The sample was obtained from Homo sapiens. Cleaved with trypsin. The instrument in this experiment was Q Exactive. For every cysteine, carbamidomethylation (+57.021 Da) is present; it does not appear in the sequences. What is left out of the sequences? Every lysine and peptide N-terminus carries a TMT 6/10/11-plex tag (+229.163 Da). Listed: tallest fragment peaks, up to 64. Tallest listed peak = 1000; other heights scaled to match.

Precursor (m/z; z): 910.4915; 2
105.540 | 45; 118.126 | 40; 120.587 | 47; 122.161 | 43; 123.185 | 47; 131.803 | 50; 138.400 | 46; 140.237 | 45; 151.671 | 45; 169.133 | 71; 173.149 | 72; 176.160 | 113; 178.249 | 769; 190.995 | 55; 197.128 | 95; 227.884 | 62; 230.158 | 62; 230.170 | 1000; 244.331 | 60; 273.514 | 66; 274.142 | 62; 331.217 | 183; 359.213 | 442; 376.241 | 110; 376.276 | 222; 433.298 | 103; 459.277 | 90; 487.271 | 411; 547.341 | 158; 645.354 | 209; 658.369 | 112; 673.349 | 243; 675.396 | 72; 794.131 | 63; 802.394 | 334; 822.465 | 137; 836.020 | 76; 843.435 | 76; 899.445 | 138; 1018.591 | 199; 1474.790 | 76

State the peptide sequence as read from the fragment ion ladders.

The precursor, m/z 910.4915 with charge state 2+, has neutral mass 1818.968 Da.

The y ions, taken from the C-terminus, build up from water plus a proton (19.018):
y1 376.276: +357.258 = K(+229.16)
y2 433.298: +57.022 = G
y3 547.341: +114.043 = N
y4 675.396: +128.055 = Q
y5 822.465: +147.069 = F
y7 1018.591: +196.126 = maybe P + V; order not shown
Going from the last y ion to the whole peptide (MH+): 801.38 = a gap that this step does not resolve

The b-ion series, read from the N-terminus, with a start of 1.007 (one proton):
b1 359.213: +358.206 = E with the terminal +229.16
b2 487.271: +128.058 = Q
b3 673.349: +186.078 = W
b4 802.394: +129.045 = E
b5 899.445: +97.051 = P

Across the two ladders, b 899.445 to the complement of y 822.465: 99.07 = V

With a calculated mass of 1818.967 Da, EQWEPVFQNGK is the matched peptide.

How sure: 99%
Ions assigned: 169.133 = int(PV-CO), 197.128 = int(PV), 230.170 = tag ion, 331.217 = a(1), 359.213 = b(1), 376.276 = y(1), 433.298 = y(2), 459.277 = a(2), 487.271 = b(2), 547.341 = y(3), 645.354 = a(3), 658.369 = y(4)-NH3, 673.349 = b(3), 675.396 = y(4), 802.394 = b(4), 822.465 = y(5), 899.445 = b(5), 1018.591 = y(7)